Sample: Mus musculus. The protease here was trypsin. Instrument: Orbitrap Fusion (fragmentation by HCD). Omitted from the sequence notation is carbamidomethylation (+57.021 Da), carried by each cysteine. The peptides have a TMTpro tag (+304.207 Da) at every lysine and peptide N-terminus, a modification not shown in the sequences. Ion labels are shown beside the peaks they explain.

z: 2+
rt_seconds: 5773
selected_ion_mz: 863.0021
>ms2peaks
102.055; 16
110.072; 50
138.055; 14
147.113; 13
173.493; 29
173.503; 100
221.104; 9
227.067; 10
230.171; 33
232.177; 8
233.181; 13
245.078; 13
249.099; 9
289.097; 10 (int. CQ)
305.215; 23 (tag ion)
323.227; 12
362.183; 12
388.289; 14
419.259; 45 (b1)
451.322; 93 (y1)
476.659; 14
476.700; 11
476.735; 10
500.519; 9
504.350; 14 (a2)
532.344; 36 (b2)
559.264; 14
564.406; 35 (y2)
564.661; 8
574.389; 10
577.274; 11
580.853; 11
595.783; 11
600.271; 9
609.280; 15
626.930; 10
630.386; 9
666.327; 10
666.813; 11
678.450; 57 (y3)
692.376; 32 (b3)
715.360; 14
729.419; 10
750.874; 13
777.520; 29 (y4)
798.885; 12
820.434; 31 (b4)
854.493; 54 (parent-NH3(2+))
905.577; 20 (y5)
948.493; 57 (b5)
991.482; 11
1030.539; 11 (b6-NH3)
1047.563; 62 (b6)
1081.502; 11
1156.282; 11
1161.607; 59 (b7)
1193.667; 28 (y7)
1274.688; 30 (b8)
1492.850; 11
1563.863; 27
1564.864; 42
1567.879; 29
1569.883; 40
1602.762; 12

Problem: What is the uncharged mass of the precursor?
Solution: 1723.990 Da, the result of (m/z minus 1.00728) times 2.

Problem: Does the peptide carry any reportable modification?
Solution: No modification to report.

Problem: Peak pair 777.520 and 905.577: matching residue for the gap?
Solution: The match is glutamine (Q): gap 128.057, residue mass 128.059.

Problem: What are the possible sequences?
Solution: {"NICQQVNIK": "high"}